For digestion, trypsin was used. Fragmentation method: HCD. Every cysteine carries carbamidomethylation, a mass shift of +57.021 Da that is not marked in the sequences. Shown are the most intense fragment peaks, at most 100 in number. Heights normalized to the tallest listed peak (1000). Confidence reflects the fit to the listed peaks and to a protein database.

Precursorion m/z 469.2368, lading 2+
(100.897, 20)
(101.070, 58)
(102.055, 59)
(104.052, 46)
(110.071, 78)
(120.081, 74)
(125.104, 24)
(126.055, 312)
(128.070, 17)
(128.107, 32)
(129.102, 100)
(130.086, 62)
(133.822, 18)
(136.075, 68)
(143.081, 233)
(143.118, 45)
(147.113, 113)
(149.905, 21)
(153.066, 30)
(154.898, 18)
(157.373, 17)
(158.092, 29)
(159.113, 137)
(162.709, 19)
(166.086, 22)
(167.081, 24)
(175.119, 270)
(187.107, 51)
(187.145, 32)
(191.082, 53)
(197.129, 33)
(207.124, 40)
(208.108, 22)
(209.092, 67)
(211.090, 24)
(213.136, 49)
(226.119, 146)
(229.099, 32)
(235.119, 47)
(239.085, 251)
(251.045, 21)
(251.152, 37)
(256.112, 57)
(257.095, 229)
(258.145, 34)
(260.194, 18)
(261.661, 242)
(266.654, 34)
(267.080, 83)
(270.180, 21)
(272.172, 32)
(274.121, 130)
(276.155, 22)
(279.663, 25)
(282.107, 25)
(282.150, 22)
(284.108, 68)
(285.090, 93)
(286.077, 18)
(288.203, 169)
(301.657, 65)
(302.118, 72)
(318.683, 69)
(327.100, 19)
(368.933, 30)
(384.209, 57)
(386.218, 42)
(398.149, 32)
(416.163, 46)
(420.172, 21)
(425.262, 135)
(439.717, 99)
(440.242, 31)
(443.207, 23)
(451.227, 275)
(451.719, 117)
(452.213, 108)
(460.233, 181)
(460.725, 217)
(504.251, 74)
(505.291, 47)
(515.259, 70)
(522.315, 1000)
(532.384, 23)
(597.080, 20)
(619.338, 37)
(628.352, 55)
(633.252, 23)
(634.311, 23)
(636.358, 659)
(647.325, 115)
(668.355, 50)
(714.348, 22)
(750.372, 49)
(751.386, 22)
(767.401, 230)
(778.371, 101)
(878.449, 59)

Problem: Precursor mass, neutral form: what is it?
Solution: 936.459 Da, calculated as (m/z − 1.00728) × 2.

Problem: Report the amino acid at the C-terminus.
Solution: R (arginine).

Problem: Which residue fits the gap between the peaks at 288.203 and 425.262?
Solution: The spacing of 137.059 matches histidine (H), whose residue mass is 137.059.

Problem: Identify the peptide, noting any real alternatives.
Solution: [Acetyl]-QMNPHIR - 99%

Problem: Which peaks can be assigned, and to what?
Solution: Q immonium (101.070), M immonium (104.052), H immonium (110.071), a1 (143.081), y1-NH3 (158.092), y1 (175.119), int. PH-CO (207.124), int. PH (235.119), int. HI (251.152), y4 2+ (261.661), a2 (274.121), b2-H2O (284.108), b2-NH3 (285.090), y2 (288.203), b2 (302.118), y5 2+ (318.683), y6 2+ (384.209), b3-H2O (398.149), b3 (416.163), y3 (425.262), precursor-H2O 2+ (460.233), precursor-NH3 2+ (460.725), y4-NH3 (505.291), y4 (522.315), y5-NH3 (619.338), b5-NH3 (633.252), y5 (636.358), y6-NH3 (750.372), y6 (767.401)

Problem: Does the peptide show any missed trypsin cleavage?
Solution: No, none.

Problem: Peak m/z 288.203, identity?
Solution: The ion y2 gives the peak at m/z 288.203; it corresponds to the last 2 residues (IR), charge 1+.

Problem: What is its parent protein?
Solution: Ubiquitin-like modifier-activating enzyme 1 (UBA1, P22314), residues 538 to 544.